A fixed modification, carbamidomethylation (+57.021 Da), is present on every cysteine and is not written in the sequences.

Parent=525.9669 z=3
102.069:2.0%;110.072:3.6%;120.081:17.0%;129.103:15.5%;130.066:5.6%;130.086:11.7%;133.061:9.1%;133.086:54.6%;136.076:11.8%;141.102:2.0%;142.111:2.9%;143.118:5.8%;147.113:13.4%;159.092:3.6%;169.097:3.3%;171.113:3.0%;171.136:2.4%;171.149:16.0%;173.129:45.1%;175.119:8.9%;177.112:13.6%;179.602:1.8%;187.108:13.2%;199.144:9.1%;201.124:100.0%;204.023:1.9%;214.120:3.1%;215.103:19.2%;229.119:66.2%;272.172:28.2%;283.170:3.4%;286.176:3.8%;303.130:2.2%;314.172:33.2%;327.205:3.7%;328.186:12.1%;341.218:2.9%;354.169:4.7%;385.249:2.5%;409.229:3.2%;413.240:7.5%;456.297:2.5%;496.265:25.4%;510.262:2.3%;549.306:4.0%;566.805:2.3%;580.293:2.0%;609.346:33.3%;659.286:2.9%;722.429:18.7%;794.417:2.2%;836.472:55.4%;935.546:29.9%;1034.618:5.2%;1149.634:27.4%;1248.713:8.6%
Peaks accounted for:
175.12 y1
272.17 y2
409.23 y3
496.27 y4
609.35 y5
722.43 y6
836.47 y7
935.55 y8
1034.62 y9
1149.63 y10
1248.71 y11
229.12 b2
328.19 b3
566.81 y10-NH3++
201.12 a2
171.15 internal VV-CO
187.11 internal VD-CO
199.14 internal VV
214.12 internal VN
215.10 internal VD
314.17 internal VVD
327.21 internal VNL
341.22 internal NLL
413.24 internal VVDV
110.07 immonium H
Call: DLVVDVVNLLSHPR [very high, 99%]
Molecular formula: C70H118N20O21
Error: +0.5 ppm
Explained intensity: 67%
Residues the ladder does not order: D1-L2

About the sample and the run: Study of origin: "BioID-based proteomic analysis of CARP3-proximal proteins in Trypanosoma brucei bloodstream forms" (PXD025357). Source organism: Trypanosoma brucei. Protein digestion was performed with trypsin. Instrument | Q Exactive. The peak lists were processed by MaxQuant, which moves fragments of known charge to their 1+ m/z.